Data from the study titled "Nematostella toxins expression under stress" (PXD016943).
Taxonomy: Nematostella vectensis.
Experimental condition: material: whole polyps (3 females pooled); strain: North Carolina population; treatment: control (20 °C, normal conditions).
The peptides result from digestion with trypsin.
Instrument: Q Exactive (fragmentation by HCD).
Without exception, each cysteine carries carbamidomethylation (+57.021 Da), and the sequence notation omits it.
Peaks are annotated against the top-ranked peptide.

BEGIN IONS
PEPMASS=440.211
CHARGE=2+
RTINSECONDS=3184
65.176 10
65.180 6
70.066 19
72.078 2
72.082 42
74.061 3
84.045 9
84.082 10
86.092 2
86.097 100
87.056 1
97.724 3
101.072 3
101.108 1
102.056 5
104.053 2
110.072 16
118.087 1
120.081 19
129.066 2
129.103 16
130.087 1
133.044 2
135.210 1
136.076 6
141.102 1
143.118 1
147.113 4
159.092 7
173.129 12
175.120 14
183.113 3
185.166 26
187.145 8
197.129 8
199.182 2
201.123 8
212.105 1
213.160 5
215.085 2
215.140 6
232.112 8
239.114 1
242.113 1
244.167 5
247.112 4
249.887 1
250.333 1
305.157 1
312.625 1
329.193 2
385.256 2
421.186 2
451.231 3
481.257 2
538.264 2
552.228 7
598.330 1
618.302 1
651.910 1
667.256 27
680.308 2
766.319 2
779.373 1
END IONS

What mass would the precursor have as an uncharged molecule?
It is 878.407 Da, since (m/z − 1.00728) × 2 gives that value.

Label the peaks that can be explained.
* 175.12 = y1
* 421.19 = y3
* 552.23 = y4
* 667.26 = y5
* 766.32 = y6
* 213.16 = b2
* 185.17 = a2
* 72.08 = immonium V
* 86.10 = immonium L/I
* 104.05 = immonium M

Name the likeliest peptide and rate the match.
LVDMMDR 95%

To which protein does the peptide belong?
RNA helicase (NEMVEDRAFT_v1g235676, A7SM49), residues 335 to 341; it is shared, with other genes numbering 1.

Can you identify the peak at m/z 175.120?
The peak at m/z 175.120 comes from y1, that is, the last residue (R), charge 1+.

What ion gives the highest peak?
Assignment for m/z 86.097: immonium L/I, i.e. the immonium ion of leucine or isoleucine.